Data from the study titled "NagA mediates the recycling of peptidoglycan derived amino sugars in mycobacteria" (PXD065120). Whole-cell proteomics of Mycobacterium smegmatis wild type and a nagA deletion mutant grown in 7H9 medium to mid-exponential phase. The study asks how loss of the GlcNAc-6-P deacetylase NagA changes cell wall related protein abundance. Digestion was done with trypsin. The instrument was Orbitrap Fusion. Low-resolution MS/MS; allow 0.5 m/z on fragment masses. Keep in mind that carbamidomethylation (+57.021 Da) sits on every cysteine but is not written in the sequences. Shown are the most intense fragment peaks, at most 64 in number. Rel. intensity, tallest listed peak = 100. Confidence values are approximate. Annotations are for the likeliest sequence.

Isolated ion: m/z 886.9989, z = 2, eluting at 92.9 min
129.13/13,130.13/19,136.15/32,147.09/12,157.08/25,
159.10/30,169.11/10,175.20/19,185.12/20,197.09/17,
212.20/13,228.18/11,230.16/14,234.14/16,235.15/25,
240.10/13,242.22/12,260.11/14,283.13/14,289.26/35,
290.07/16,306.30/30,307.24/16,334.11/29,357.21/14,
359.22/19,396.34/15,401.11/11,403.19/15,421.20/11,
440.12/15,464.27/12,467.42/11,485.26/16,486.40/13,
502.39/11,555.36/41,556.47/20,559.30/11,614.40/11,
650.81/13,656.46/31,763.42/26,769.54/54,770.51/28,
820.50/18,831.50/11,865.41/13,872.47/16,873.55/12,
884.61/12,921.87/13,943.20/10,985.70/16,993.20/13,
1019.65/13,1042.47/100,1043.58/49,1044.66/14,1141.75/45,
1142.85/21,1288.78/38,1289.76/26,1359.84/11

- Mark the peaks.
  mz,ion
157.08,y(1)-H2O or a(2)
175.20,y(1)
185.12,b(2)
396.34,b(4)-H2O
485.26,b(5)
502.39,y(4)
559.30,y(5)
614.40,b(6)-H2O
656.46,y(6)
769.54,y(7)
872.47,b(9)-NH3
873.55,b(9)-NH3+i
884.61,y(8)
985.70,y(9)
1042.47,y(10)
1043.58,y(10)+i
1141.75,y(11)
1142.85,y(11)+i
1288.78,y(12)
1289.76,y(12)+i
1359.84,y(13)

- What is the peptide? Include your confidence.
  ALQTAFVGTDLPGTLIR
ID confidence: 0.99

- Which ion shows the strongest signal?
  m/z 1042.47 is labelled y(10), which refers to the last 10 residues (GTDLPGTLIR), charge 1+.